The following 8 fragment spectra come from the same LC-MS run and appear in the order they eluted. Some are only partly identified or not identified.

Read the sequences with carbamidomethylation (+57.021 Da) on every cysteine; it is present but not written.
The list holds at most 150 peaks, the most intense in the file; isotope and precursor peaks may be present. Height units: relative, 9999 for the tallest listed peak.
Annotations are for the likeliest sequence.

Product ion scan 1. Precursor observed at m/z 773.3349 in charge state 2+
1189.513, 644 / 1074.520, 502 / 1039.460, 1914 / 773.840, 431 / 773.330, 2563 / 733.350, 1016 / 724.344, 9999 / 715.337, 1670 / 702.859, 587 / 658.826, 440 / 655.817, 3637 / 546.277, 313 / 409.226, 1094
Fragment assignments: 409.226 [y3] | 1189.513 [y10] | 546.277 [y10-H3PO4²⁺] | 658.826 [y12-H3PO4²⁺] | 1039.460 [b10-H3PO4] | 724.344 [prec-H3PO4²⁺] | 773.330 [prec²⁺]
Interpretation: MPQPSSGRES(ph)PRH - favoured; else MPQPSS(ph)GRESPRH - outside chance; else MPQPS(ph)SGRESPRH - outside chance
From protein: NADH dehydrogenase [ubiquinone] flavoprotein 3, mitochondrial (NDUFV3, P56181) | Taxon: Homo sapiens

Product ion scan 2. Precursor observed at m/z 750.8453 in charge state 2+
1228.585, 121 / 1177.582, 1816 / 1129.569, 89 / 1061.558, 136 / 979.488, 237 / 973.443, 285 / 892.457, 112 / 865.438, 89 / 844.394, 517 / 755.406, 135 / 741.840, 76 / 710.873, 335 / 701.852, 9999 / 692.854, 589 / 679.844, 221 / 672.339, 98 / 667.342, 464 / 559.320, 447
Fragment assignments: 559.320 [y5] | 892.457 [y8] | 979.488 [y9] | 1177.582 [y11] | 667.342 [y12²⁺] | 844.394 [b8-H3PO4] | 973.443 [b9-H3PO4] | 1228.585 [b12-H3PO4] | 701.852 [prec-H3PO4²⁺] | 741.840 [prec-H2O²⁺]
Interpretation: S(ph)RPTSFADELAAR - secure
Modified residues: phosphorylation on S1 | Share of listed intensity explained: 89% | Stretches of unproven order: P3-T4, F6-D8, E9-R13

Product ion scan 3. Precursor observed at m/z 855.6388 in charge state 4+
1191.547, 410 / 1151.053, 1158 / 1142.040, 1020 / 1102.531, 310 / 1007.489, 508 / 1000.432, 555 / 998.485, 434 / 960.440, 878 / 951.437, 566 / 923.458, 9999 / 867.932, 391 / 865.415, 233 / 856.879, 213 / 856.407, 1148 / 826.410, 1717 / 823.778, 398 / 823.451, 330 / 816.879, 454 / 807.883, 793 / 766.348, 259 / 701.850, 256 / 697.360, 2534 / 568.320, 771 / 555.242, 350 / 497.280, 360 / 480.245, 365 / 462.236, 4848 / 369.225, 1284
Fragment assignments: 369.225 [y3] | 497.280 [y4] | 568.320 [y5] | 697.360 [y6] | 826.410 [y7] | 923.458 [y8] | 462.236 [y8²⁺] | 701.850 [y13²⁺] | 1191.547 [y11-NH3] | 766.348 [b9-H3PO4] | 960.440 [b20-H3PO4²⁺] | 1000.432 [b20-H2O²⁺] | 480.245 [internal PPEGV] | 555.242 [internal PEEAQ]
Interpretation: GTEPS(ph)PGGTPQPSRPVS(ph)PAGPPEGVPEEAQPPR - uncertain; else GTEPSPGGT(ph)PQPSRPVS(ph)PAGPPEGVPEEAQPPR - outside chance; else GTEPS(ph)PGGTPQPS(ph)RPVSPAGPPEGVPEEAQPPR - outside chance; else GT(ph)EPSPGGTPQPSRPVS(ph)PAGPPEGVPEEAQPPR - outside chance

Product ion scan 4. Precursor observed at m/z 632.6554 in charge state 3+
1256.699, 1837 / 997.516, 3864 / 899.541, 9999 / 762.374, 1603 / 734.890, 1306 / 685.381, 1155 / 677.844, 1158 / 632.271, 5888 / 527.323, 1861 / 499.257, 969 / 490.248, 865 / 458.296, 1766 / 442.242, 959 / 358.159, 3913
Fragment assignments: 458.296 [y4] | 997.516 [y8] | 499.257 [y8²⁺] | 677.844 [y11²⁺] | 527.323 [y5-H3PO4] | 899.541 [y8-H3PO4] | 490.248 [y8-H2O²⁺] | 1256.699 [y11-H3PO4] | 685.381 [y12-H3PO4²⁺] | 358.159 [internal IDE]
Interpretation: NNTVIDELPFKS(ph)PITK - probable
Modified residues: phosphorylation on S12 | Share of listed intensity explained: 74% | From protein: GRB2-associated-binding protein 2 (GAB2, Q9UQC2) | Taxon: Homo sapiens | Stretches of unproven order: N1-I5, D6-L8, P9-S12, P13-K16

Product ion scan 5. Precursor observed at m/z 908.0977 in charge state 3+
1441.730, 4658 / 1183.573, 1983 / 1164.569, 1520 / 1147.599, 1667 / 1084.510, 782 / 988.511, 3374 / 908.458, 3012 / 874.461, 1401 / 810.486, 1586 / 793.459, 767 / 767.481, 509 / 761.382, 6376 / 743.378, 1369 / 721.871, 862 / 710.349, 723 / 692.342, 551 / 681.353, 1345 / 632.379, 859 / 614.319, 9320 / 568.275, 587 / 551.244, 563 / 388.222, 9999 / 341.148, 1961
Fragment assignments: 388.222 [y4] | 614.319 [y6] | 761.382 [y7] | 874.461 [y8] | 988.511 [y9] | 1441.730 [y13] | 743.378 [b8] | 1084.510 [b13-H3PO4] | 1183.573 [b14-H3PO4] | 341.148 [internal PEN] | 568.275 [internal PENLN] | 681.353 [internal PENLNL]
Interpretation: VVGSMPTAGSAGS(ph)VPENLNLFPEPGSK - uncertain; else VVGSMPTAGS(ph)AGSVPENLNLFPEPGSK - outside chance; else VVGS(ph)MPTAGSAGSVPENLNLFPEPGSK - outside chance; else VVGSMPT(ph)AGSAGSVPENLNLFPEPGSK - outside chance
From protein: Stromal membrane-associated protein 2 (SMAP2, Q8WU79) | Taxon: Homo sapiens

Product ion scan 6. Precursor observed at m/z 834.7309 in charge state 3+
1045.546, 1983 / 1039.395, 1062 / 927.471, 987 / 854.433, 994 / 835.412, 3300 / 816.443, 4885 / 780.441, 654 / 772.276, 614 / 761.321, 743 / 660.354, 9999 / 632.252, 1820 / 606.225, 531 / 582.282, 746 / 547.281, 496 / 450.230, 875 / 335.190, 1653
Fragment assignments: 335.190 [y3] | 660.354 [y6] | 816.443 [y8] | 1045.546 [y10] | 772.276 [b6] | 927.471 [y9-NH3] | 761.321 [b7-H3PO4] | 1039.395 [b9-H2O]
Interpretation: QFS(ph)PTMSPTLSSITQGVPLDTSK - outside chance; else QFSPTMS(ph)PTLSSITQGVPLDTSK - outside chance; else QFSPTMSPTLSS(ph)ITQGVPLDTSK - outside chance; else QFSPTMSPTLS(ph)SITQGVPLDTSK - outside chance

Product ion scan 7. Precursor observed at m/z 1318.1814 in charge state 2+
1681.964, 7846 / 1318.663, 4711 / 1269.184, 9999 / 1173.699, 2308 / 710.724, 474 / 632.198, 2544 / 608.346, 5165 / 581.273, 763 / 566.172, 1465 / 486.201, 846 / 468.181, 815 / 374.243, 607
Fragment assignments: 374.243 [y3] | 608.346 [y5] | 1173.699 [y10] | 1681.964 [y15] | 486.201 [b5-H3PO4] | 566.172 [b5-H2O] | 1269.184 [prec-H3PO4²⁺]
Interpretation: (pyro)-QGS(ph)FTIEKPSPNIPIELIPHINK - uncertain; else (pyro)-QGSFT(ph)IEKPSPNIPIELIPHINK - outside chance

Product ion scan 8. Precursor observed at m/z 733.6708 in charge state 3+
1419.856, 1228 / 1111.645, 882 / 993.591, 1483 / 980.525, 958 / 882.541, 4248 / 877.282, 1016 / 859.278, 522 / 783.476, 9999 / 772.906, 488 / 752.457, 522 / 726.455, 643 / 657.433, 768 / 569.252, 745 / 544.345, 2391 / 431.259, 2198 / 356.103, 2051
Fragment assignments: 431.259 [y4] | 544.345 [y5] | 657.433 [y6] | 980.525 [y9] | 877.282 [b7] | 726.455 [y7-H3PO4] | 783.476 [y8-H3PO4] | 882.541 [y9-H3PO4] | 1111.645 [y11-H3PO4] | 356.103 [b3-H2O] | 859.278 [b7-H2O]
Interpretation: EDEMEENLTQVGS(ph)ILGNLK - probable
Modified residues: phosphorylation on S13 | Share of listed intensity explained: 85% | From protein: Synaptosomal-associated protein 23 (SNAP23, O00161) | Taxon: Homo sapiens | Stretches of unproven order: E1-N7, L8-Q10, V11-S13, G16-K19

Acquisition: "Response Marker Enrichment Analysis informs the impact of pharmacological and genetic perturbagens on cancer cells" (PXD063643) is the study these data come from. The sample analysed here came from Homo sapiens. This study builds and validates an enrichment method, Response Marker Enrichment Analysis, for inferring the effects of drugs on cancer cells from proteomics data. In this phosphoproteomics set, three acute myeloid leukaemia cell lines (P31/FUJ, MV4-11, HL-60) were treated with cytarabine for 2, 6 or 24 hours or left as controls, in triplicate, to build compound activity marker signatures. Experimental condition: strain: MV4-11; material: acute myeloid leukaemia cell line cells; health: acute myeloid leukaemia; treatment: cytarabine; dose: 2 µM; time: 2 h; extract: phosphopeptide enrichment (TiO2). Digest: trypsin. Instrument for these spectra: Q Exactive.